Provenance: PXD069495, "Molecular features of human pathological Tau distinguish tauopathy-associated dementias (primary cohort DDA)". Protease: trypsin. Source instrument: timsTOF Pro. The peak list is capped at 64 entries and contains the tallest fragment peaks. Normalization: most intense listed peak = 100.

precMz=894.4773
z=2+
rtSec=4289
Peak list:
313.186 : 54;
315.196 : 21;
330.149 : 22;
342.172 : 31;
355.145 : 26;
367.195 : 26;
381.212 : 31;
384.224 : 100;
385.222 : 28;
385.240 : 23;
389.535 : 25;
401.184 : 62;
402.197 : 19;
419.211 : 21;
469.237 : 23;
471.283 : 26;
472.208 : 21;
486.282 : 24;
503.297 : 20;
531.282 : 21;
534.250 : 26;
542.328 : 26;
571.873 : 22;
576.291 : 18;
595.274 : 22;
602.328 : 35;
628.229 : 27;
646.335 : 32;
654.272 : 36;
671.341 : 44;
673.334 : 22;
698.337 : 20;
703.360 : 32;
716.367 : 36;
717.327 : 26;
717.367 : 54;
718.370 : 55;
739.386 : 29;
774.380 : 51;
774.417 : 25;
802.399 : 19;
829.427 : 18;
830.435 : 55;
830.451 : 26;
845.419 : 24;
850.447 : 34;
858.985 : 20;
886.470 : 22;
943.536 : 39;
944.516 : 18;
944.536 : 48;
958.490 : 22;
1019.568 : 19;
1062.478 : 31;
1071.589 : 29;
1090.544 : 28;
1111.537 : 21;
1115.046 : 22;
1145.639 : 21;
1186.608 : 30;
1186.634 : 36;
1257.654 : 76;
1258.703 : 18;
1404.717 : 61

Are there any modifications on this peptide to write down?
None.

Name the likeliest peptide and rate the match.
ALQAFADQLIAAGHYAK
Confidence in the match: 0.99
Could also be: none

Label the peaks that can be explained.
384.224 is b4, 1257.654 is y12, 1404.717 is y13, 717.367 is b7, 313.186 is b3, 943.536 is y9, 1186.634 is y11, 602.328 is b6, 850.447 is y16-NH3 2+, 646.335 is y6, 381.212 is y3, 1071.589 is b10, 367.195 is b4-NH3, 830.451 is y8, 845.419 is b8, 958.490 is b9, 531.282 is b5, 503.297 is a5

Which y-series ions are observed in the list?
y3, y6, y8, y9, y11, y12 and y13.

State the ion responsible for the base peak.
The signal at m/z 384.224 is annotated b4: the first 4 residues (ALQA), charge 1+.